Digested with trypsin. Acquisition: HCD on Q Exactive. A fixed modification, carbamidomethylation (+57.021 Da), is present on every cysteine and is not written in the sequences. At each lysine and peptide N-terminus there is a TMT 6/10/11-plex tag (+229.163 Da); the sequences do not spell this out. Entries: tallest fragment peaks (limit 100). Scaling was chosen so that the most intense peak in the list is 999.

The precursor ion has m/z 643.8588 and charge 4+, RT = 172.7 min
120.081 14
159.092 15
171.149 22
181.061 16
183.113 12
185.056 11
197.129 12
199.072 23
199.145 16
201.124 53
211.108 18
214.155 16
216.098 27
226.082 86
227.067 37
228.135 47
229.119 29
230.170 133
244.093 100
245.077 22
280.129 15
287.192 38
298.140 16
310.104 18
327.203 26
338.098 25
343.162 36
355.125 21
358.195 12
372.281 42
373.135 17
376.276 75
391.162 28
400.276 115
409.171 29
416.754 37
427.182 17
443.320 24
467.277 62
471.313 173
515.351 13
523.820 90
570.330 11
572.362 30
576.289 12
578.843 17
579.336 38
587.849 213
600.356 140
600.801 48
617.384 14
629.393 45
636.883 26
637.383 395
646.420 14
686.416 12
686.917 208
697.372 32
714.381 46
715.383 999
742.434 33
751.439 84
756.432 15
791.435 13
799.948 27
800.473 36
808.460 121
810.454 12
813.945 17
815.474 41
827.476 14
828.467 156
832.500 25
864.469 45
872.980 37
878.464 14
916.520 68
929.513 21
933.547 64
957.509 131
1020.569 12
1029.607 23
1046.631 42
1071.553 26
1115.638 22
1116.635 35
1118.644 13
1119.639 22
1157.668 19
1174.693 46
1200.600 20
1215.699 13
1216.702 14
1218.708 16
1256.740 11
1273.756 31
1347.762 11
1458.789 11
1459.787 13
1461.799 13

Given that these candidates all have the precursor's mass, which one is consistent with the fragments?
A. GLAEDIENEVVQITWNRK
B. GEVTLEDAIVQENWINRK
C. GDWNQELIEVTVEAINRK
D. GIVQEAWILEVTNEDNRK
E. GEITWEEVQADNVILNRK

Answer: A

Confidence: 99%
Marked peaks:
ion	m/z
b5	715.383
y8++	637.383
y7++	587.849
y9++	686.917
b3	471.313
b6	828.467
b4	600.356
intact tag	230.170
b7	957.509
y11++	808.460
b2	400.276
internal EN	244.093
y6++	523.820
internal EN-H2O	226.082
y10++	751.439
y1	376.276
y5-NH3	916.520
y5	933.547
y5++	467.277
internal DI-CO	201.124
internal VQ	228.135
y7	1174.693
y12-NH3++	864.469
y3-NH3	629.393
a2	372.281
y6	1046.631
y4-NH3	815.474
y7-NH3++	579.336
b1	287.192
y12++	872.980
y4++	416.754
internal ED-H2O	227.067
internal NEV	343.162
a6	800.473
y10-H2O++	742.434
b5-H2O	697.372
y8	1273.756
a4	572.362
internal DI	229.119
internal EN-CO	216.098
y11-NH3++	799.948
internal VVQ	327.203
b8	1071.553
y4	832.500
a3	443.320
y6-NH3	1029.607
internal VV-CO	171.149
internal ED	245.077
internal ENE-H2O	355.125
a7	929.513
b9	1200.600
y7-NH3	1157.668
y7-H2O++	578.843
internal ENE	373.135
internal VV	199.145
imm. W	159.092
y3	646.420
y2-NH3	515.351
b6-H2O	810.454
y8-NH3	1256.740